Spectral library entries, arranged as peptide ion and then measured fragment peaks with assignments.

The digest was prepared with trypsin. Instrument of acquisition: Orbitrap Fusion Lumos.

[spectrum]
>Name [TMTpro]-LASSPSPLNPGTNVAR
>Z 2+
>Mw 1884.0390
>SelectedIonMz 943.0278
               m/e relative abundance                ion
            175.12                 10                 y1
            209.65                  3
            226.82                 34
            226.83                 15
            230.17                 11
            232.18                  6
            246.16                  3                 y2
            248.19                  3
            250.96                  3
            293.15                  3
            305.21                 17          whole tag
            345.22                  3                 y3
            370.17                  4      internal NPGT
            390.30                 25                 a1
            417.29                  3
            418.30                 65                 b1
            442.24                  4             y4-NH3
            469.24                  4     internal PGTNV
            477.16                  4
            489.34                 38                 b2
            558.36                  5             b3-H2O
            576.37                 30                 b3
            635.40                 14                 a4
            645.39                 18             b4-H2O
            663.40                 37                 b4
            697.36                 15             y7-NH3
            714.39                 51                 y7
            736.99                  3
            775.42                  3
            811.40                  8             y8-NH3
            819.49                  4                 a6
            828.43                 17                 y8
            847.48                 22                 b6
            852.83                  4
            925.01                  6
            928.02                  8
            934.02                 13    precursor-H2O^2
            934.51                 14    precursor-NH3^2
           1021.54                  4            y10-NH3
           1038.57                 28                y10
           1052.09                  3
           1057.62                 12                 b8
           1125.60                  7                y11
           1143.67                  5                 a9
           1171.66                 29                 b9
           1222.65                 80                y12
           1309.68                 29                y13
           1396.71                 50                y14
           1449.33                  4
           1467.75                 68                y15
           1569.82                  4
           1580.85                  9
           1653.86                  7
           1655.88                 12
           1712.91                  8
           1723.91                 55
           1725.91                 72
           1727.92                 56
           1729.92                100
How sure: high

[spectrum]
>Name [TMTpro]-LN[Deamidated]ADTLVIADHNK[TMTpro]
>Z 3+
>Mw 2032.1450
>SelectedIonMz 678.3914
               m/e relative abundance                ion
            110.07                 46         H immonium
            213.09                  5
            226.82                 40
            230.17                  9
            235.11                  5
            270.11                 13
            283.14                  8
            294.69                  7
            295.14                  7
            305.22                 15          whole tag
            311.14                  5
            341.15                 10
            351.72                 13               y3^2
            388.29                  7
            392.25                 12
            399.74                 24
            413.24                 17
            413.74                100
            418.30                 12                 b1
            451.32                 36                 y1
            458.26                  9
            481.28                 11
            491.32                  7
            494.77                  8
            495.27                 28
            501.29                  7               y6^2
            519.31                  9
            527.33                 11
            533.32                 13                 b2
            548.34                  9             y2-NH3
            549.34                 30
            564.41                 11
            565.36                 20                 y2
            576.33                 15
            588.38                 10
            606.36                  8
            636.81                 11
            650.39                 77
            661.42                 17
            688.41                 21
            689.42                 88
            702.42                 14                 y3
            719.40                 12                 b4
            721.39                 16
            723.44                  7
            770.43                  6
            781.45                  6
            798.48                  6
            802.43                  8             b5-H2O
            812.45                  8
            817.46                  7                 y4
            820.44                 17                 b5
            826.48                 11
            833.48                  6
            846.97                  7
            888.49                 14                 y5
            906.47                  8
            933.52                 18                 b6
            939.52                  7
           1001.58                  7                 y6
           1032.59                 20                 b7
           1068.58                  6
           1069.59                 10
           1331.75                  5                b10
How sure: high

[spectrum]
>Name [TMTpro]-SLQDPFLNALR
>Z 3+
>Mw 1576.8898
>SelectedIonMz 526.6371
               m/e relative abundance                ion
            120.08                  7         F immonium
            161.57                  9
            171.84                  7
            175.12                 17                 y1
            201.02                  7
            217.13                 29     internal PF-CO
            226.81                 21
            226.83                 83
            245.13                 11        internal PF
            250.61                  6
            259.18                 29
            277.28                  6
            278.18                  6
            299.17                  8       internal LNA
            302.03                  6
            344.30                  7
            359.24                  9                 y3
            374.24                 15
            392.25                 92                 b1
            415.75                 22               y7^2
            451.32                 14
            473.28                 43                 y4
            477.33                 15                 a2
            487.32                  9             b2-H2O
            505.33                 61                 b2
            522.36                 28
            586.37                100                 y5
            604.88                 10
            633.39                 23                 b3
            694.35                 10
            716.41                  7             y6-NH3
            731.39                 12             b4-NH3
            733.43                 71                 y6
            745.60                  8
            748.41                 89                 b4
            766.46                 10
            830.49                 98                 y7
            945.51                 12                 y8
           1440.43                  7
           1511.79                  7
How sure: high

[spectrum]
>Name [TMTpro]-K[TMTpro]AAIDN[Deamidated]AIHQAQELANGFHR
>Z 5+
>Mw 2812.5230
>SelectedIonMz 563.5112
               m/e relative abundance                ion
            110.07                 26         H immonium
            136.08                100
            159.09                 55
            175.12                 20                 y1
            212.10                  6
            221.09                  6
            226.83                 70
            230.17                  9
            240.13                  6
            253.12                 11
            258.64                  8               y4^2
            266.12                  9
            288.18                  6
            298.63                  5
            305.21                 10          whole tag
            311.17                 18
            315.66                  7               y5^2
            337.71                 14
            344.68                  9
            390.30                  7
            394.25                  7
            396.20                  6
            404.78                 12               b2^2
            405.21                  9
            418.30                 14
            440.30                 45               b3^2
            451.32                 26
            459.25                 13                 y3
            461.30                  9
            476.00                  8
            476.28                 12
            516.27                 34                 y4
            557.99                 47              b10^3
            575.35                 64
            581.67                 51              b11^3
            587.35                 36
            611.87                 38               b6^2
            624.36                 61              b12^3
            630.31                 51                 y5
            636.37                 29
            647.39                 68               b7^2
            667.37                 78              b13^3
            674.42                 81
            701.35                 43                 y6
            703.93                 45               b8^2
            740.39                 18
            772.45                 24               b9^2
            787.50                 18
            799.43                 14
            809.41                 45
            814.43                  6                 y7
            815.43                  8
            827.42                 46
            838.46                  6
            856.46                 75
            857.46                 84
            884.45                  7
            964.49                  6
            967.49                  6
            970.51                 22
            985.51                  6
           1013.50                  6
           2340.92                  8
           2717.20                  5
How sure: fairly high